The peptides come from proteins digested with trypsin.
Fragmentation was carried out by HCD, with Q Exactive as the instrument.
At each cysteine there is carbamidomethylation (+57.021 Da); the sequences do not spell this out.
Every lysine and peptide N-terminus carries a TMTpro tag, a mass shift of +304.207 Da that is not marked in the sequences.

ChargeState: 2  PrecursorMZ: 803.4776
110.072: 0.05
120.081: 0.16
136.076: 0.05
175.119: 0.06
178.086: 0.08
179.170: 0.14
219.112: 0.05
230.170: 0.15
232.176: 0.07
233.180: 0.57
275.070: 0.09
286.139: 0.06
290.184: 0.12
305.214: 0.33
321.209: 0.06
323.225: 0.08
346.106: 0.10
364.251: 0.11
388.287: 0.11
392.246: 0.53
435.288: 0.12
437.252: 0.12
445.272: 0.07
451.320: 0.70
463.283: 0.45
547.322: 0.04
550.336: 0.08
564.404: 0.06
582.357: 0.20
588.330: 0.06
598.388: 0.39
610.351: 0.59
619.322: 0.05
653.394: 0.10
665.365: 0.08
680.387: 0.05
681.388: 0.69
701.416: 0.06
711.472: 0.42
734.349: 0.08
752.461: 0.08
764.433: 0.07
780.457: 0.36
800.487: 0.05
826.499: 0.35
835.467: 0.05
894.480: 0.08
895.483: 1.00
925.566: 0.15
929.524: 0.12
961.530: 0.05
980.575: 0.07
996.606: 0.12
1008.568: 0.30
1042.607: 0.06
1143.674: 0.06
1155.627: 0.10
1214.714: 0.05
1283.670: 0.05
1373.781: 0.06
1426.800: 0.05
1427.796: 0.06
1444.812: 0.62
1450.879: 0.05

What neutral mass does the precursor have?
Neutral mass = 2 × (m/z − 1.00728) = 1604.941 Da.

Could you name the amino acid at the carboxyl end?
K, that is, lysine.

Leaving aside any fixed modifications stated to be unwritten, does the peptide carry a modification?
No, nothing to report.

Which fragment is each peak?
imm(F) 120.081 | internal AF 219.112 | internal AVD 286.139 | tag ion 305.214 | a1 364.251 | b1 392.246 | a2 435.288 | b2-18 445.272 | y1 451.320 | b2 463.283 | a3 582.357 | y2 598.388 | b3 610.351 | a4 653.394 | b4 681.388 | y3 711.472 | a5 752.461 | b5 780.457 | y4 826.499 | b6 895.483 | y5 925.566 | a7 980.575 | y6 996.606 | b7 1008.568 | y7 1143.674 | b8 1155.627 | y8 1214.714

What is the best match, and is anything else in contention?
SAFAVDLFK [99%]

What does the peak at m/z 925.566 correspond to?
mz=925.566; ion=y5; description=the last 5 residues (VDLFK), charge 1+

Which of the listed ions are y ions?
y1, y2, y3, y4, y5, y6, y7 and y8.

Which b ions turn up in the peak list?
b1, b2, b3, b4, b5, b6, b7 and b8.